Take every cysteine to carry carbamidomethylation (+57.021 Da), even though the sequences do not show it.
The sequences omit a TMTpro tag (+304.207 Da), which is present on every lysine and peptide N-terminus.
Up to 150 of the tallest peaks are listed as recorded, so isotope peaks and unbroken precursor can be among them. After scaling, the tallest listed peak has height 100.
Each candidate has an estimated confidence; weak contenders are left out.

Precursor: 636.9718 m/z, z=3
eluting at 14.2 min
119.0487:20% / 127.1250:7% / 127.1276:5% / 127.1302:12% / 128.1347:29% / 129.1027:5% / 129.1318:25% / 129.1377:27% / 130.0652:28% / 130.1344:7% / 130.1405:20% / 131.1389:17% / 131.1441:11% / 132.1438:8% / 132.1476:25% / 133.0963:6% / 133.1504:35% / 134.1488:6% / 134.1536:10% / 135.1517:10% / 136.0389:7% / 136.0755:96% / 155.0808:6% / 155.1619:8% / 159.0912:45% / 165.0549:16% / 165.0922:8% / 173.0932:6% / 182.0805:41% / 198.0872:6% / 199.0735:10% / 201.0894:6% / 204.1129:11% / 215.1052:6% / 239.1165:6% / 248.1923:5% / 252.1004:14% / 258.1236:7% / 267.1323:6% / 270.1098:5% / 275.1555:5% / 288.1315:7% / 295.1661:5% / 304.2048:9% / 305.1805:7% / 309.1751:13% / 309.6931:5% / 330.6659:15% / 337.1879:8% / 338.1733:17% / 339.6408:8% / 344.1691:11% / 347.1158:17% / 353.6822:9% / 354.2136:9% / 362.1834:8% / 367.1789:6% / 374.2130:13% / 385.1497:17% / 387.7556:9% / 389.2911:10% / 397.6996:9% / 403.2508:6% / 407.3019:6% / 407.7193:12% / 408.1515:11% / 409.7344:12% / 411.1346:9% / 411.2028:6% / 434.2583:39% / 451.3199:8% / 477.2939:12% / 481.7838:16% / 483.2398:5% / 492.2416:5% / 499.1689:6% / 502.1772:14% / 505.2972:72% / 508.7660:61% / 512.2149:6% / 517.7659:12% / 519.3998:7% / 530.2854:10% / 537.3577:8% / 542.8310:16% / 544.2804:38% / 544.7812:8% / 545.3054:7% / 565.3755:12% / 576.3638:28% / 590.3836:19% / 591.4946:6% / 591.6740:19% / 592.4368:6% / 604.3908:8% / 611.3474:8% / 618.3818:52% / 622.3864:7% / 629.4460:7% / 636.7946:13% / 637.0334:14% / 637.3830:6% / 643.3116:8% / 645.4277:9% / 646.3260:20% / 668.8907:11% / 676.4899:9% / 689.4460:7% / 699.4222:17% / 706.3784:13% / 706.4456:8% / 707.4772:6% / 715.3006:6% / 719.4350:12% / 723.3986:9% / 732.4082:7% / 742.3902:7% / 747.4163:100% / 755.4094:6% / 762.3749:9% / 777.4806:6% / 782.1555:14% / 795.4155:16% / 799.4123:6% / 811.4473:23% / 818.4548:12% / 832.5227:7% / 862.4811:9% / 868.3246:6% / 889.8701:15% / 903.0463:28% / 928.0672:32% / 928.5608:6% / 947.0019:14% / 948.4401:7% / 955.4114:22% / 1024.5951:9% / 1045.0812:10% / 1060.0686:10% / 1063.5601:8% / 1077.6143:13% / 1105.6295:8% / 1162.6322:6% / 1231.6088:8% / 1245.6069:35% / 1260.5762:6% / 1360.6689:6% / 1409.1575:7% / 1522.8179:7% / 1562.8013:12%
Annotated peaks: 182.08 = y1 +Y, 295.17 = y2 +L, 434.26 = b1 +E, 505.30 = b2 +A, 618.38 = b3 +L, 747.42 = b4 +E, 818.45 = b5 +A, 477.29 = a2, 590.38 = a3, 136.08 = immonium Y, 159.09 = immonium W, 127.13 = reporter ion, 127.13 = reporter ion, 127.13 = reporter ion, 128.13 = reporter ion, 129.13 = reporter ion, 129.14 = reporter ion, 130.13 = reporter ion, 130.14 = reporter ion, 131.14 = reporter ion, 131.14 = reporter ion, 132.14 = reporter ion, 132.15 = reporter ion, 133.15 = reporter ion, 134.15 = reporter ion, 134.15 = reporter ion, 135.15 = reporter ion
Putative IDs:
1. EALEAESAWCYLY: near certain
Modified residues: only the fixed ones; Share of listed intensity explained: 36%; Backbone bonds with an ion: 7 of 12; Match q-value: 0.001; Protein's organism: Homo sapiens; Order taken from the database: E6-Y11

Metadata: Material from Homo sapiens was analysed. The sample: run type: fraction series; material: spinal cord tissue; extract: high-pH reversed-phase peptide fraction; fraction: 56. Proteolysis was carried out with trypsin. The measurements used Orbitrap Astral as the mass spectrometer and HCD for fragmentation.